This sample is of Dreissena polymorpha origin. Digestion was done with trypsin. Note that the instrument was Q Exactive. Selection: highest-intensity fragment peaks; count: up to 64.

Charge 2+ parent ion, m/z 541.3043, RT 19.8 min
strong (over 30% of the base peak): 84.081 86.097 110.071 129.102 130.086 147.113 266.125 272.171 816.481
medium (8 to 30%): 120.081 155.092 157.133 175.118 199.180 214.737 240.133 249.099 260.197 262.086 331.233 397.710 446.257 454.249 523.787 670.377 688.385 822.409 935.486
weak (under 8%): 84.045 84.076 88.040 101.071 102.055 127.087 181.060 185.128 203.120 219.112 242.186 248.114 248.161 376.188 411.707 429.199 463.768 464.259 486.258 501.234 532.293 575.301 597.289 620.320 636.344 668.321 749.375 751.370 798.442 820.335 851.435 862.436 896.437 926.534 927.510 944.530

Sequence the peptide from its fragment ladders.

For precursor m/z 541.3043 and charge 2+: neutral mass 1080.594 Da.

In the y series, reading runs from the C-terminus and begins at water plus a proton (19.018):
y1 147.113: +128.095 = K
y2 260.197: +113.084 = L/I
y3 331.233: +71.036 = A
y4 446.257: +115.024 = D
y5 575.301: +129.044 = E
y6 688.385: +113.084 = L/I
y7 816.481: +128.096 = K
y8 944.530: +128.049 = Q
Last y -> MH+ (whole peptide): 137.07 = H

From the N-terminus, the b series, with one proton (1.007) as its origin:
b2 266.125: +265.118 = maybe H + Q; order not shown
b(n) 636.344: +370.219 = residues left unassigned
b(n) 751.370: +115.026 = D
b(n) 822.409: +71.039 = A
b(n) 935.486: +113.077 = L/I
Difference between MH+ less water and the last b ion: 128.10 = K

The matched peptide reads HQKLEDALK and has a calculated mass of 1080.593 Da. Caveat: nothing in these steps tells L from I.

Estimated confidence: 99%
Ions assigned:
147.113 → y1
260.197 → y2
331.233 → y3
446.257 → y4
575.301 → y5
688.385 → y6
816.481 → y7
944.530 → y8
266.125 → b2
636.344 → b5
751.370 → b6
376.188 → b6^2
822.409 → b7
411.707 → b7^2
935.486 → b8
129.102 → y1-18
130.086 → y1-17
242.186 → y2-18
670.377 → y6-18
926.534 → y8-18
927.510 → y8-17
463.768 → y8-18^2
464.259 → y8-17^2
248.114 → b2-18
249.099 → b2-17
532.293 → prec-18^2
157.133 → AL-28 internal
185.128 → AL internal
429.199 → LEDA internal
486.258 → KLED internal
84.045 → immonium E-18
84.081 → immonium K-17
86.097 → immonium L/I
88.040 → immonium D
101.071 → immonium Q
102.055 → immonium E
110.071 → immonium H